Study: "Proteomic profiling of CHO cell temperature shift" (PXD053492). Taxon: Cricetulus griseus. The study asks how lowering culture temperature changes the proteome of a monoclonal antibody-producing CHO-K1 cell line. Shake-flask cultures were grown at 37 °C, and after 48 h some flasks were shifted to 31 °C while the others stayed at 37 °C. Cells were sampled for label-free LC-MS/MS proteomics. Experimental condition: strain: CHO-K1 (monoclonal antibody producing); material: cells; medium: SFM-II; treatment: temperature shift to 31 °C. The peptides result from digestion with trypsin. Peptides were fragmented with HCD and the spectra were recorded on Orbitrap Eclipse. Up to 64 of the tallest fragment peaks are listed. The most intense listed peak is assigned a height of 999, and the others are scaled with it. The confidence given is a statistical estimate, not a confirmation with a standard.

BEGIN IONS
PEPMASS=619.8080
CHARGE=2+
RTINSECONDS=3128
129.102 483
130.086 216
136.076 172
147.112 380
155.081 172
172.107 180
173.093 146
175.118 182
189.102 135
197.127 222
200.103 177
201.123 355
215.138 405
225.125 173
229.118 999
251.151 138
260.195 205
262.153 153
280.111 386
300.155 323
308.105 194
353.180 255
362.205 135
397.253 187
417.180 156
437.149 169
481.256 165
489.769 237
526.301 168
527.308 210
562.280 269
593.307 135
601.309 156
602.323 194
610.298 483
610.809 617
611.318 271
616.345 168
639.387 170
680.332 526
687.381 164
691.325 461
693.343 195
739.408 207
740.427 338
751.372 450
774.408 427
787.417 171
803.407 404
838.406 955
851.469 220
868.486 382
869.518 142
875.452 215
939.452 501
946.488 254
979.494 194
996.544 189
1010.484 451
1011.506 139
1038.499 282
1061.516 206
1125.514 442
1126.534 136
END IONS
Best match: IDATSASM[Oxidation]LASR - highly likely
Mods: oxidation on M8
Theoretical neutral mass: 1237.5973 Da
Precursor error: +3.4 ppm
Cleavages seen: 9 of 11
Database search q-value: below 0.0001
Observed mass: 1237.601 Da
Order taken from the database: M8-A10
Annotated peaks: y1 = 175.118, a2 = 201.123, b2 = 229.118, y2 = 262.153, b3 = 300.155, y5 = 593.307, y6 = 680.332, y7 = 751.372, y8-CH4SO = 774.408, y8 = 838.406, y9-CH4SO = 875.452, y9 = 939.452, y10-CH4SO = 946.488, y10 = 1010.484, y11-CH4SO = 1061.516, y11 = 1125.514